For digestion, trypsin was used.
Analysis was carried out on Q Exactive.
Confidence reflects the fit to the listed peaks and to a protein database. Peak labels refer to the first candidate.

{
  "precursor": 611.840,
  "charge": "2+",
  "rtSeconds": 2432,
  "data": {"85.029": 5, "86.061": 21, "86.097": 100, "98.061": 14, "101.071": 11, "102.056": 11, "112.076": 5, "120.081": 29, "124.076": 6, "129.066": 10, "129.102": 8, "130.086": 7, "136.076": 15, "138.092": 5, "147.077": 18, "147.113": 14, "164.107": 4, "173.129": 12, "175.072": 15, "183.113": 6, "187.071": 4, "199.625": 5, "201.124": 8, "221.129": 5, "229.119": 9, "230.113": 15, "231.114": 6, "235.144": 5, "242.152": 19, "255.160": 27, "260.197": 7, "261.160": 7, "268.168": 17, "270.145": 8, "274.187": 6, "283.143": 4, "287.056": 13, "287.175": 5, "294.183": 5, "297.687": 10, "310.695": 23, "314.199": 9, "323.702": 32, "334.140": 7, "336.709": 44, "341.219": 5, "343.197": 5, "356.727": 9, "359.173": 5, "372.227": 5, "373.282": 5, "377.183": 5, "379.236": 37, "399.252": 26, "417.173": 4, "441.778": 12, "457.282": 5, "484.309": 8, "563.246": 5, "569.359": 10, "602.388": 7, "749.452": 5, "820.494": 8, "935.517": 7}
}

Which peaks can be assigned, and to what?
86.097 -> immonium L/I; 101.071 -> immonium Q; 120.081 -> immonium F; 129.102 -> y1-H2O; 130.086 -> y1-NH3; 147.077 -> a2; 147.113 -> y1; 175.072 -> b2; 260.197 -> y2; 270.145 -> b3-H2O; 334.140 -> DAF internal; 343.197 -> TQI internal; 359.173 -> FTQ-H2O internal; 373.282 -> y3; 377.183 -> FTQ internal; 484.309 -> y4-NH3; 602.388 -> y5; 749.452 -> y6; 820.494 -> y7; 935.517 -> y8

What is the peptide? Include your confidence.
SSLDAFTQILK (prob. 0.99)

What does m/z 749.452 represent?
The peak at m/z 749.452 is assigned to y6, which represents the last 6 residues (FTQILK), charge 1+.